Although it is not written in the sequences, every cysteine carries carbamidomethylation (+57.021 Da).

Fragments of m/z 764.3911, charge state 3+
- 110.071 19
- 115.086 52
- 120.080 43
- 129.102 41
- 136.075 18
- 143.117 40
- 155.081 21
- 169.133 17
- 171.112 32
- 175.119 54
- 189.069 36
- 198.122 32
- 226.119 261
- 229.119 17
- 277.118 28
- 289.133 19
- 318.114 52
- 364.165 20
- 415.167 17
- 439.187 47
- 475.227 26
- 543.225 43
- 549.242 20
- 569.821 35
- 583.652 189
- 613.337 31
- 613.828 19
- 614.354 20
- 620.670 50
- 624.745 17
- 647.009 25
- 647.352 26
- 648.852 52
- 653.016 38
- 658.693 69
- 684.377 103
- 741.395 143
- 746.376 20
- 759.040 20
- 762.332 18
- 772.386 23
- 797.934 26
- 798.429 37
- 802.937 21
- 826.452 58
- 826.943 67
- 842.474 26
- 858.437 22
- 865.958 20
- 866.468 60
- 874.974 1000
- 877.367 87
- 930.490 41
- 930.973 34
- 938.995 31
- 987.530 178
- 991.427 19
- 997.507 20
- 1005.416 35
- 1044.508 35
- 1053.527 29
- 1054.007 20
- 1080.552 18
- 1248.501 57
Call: MGEPQPGLNAASPLGGGTRVPER
Reliability: 0.99
Elemental formula: C96H159N31O32S
Calculated mass: 2290.1488 Da
Precursor error: +1.2 ppm
Cleavages seen: 13 of 22
Observed mass: 2290.151 Da
Interpreted peaks: 143.117: int. GL-CO, 155.081: int. PG, 171.112: int. GL, 175.119: y1, 189.069: b2, 198.122: int. PQ-CO, 226.119: int. PQ, 318.114: b3, 415.167: b4, 543.225: b5, 569.821: y11^2+, 613.337: y12^2+, 648.852: y13^2+, 658.693: y20^3+, 684.377: y14^2+, 741.395: y15^2+, 797.934: y16^2+, 798.429: y16^2+ 13C, 826.452: y17^2+, 865.958: y18-H2O^2+, 866.468: y18-NH3^2+, 874.974: y18^2+, 930.490: y19-NH3^2+, 938.995: y19^2+, 987.530: y20^2+, 1080.552: y22^2+

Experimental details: Sample details: run type: standard. Precursors were fragmented using HCD. Source: synthetic peptides.